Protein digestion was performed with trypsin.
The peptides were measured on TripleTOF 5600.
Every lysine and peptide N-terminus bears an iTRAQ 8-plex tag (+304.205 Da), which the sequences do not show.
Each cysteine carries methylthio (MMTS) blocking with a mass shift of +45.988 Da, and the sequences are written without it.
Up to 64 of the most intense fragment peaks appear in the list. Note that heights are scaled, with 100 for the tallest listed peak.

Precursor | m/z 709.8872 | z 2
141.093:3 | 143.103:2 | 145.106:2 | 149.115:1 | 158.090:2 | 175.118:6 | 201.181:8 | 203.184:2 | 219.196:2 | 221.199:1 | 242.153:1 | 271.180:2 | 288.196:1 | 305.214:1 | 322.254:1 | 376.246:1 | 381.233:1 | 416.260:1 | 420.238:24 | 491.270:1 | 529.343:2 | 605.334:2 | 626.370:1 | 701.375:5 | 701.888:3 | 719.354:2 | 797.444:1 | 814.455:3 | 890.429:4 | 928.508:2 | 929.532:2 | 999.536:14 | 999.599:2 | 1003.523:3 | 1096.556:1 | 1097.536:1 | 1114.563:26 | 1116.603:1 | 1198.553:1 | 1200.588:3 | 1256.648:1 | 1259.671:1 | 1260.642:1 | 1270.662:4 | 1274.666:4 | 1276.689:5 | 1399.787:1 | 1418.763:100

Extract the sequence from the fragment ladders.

The neutral mass of the precursor (m/z 709.8872, 2+) is 1417.760 Da.

Reading the y ions from the C-terminus, with water plus a proton (19.018) as the start:
y1 175.118: +156.100 = R
y3 416.260: +241.142 = a gap that fits L/I + Q (order open)
y4 529.343: +113.083 = L/I
y ion 814.455: +285.112 = a stretch that the mass alone does not identify
y ion 928.508: +114.053 = N
y ion 999.536: +71.028 = A
Gap from the last y ion to MH+: 419.23 = D with the terminal +304.21

The b-ion series, read from the N-terminus, with a start of 1.007 (one proton):
b1 420.238: +419.231 = D with the terminal +304.21
b2 491.270: +71.032 = A
b4 719.354: +228.084 = a gap that fits M + P, or N + N (order open)
b6 890.429: +171.075 = a gap that fits G + N (order open)
b7 1003.523: +113.094 = L/I
Between the last b ion and the whole peptide (MH+ - H2O): 397.23 = a stretch that the mass alone does not identify

From b 719.354, y 814.455 and the neutral mass: 114.03 = N

The steps fix DANN<171.075>L<241.142>R, where a mass stands for residues that they leave open. Leu and Ile weigh the same, so both are written L.

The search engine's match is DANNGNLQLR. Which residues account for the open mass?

The gap of 171.075 is GN, calculated 171.064.
The gap of 241.142 is QL, calculated 241.143.
Peptide mass: 1417.758 Da (calculated).

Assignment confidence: 99%
Fragment assignments: 158.090: y1-NH3, 175.118: y1, 271.180: y2-NH3, 305.214: cleaved tag, 416.260: y3, 420.238: b1, 491.270: b2, 529.343: y4, 626.370: y5-NH3, 701.375: precursor-NH3++, 719.354: b4, 814.455: y7, 890.429: b6, 928.508: y8, 999.536: y9, 1003.523: b7, 1114.563: b8-NH3, 1418.763: precursor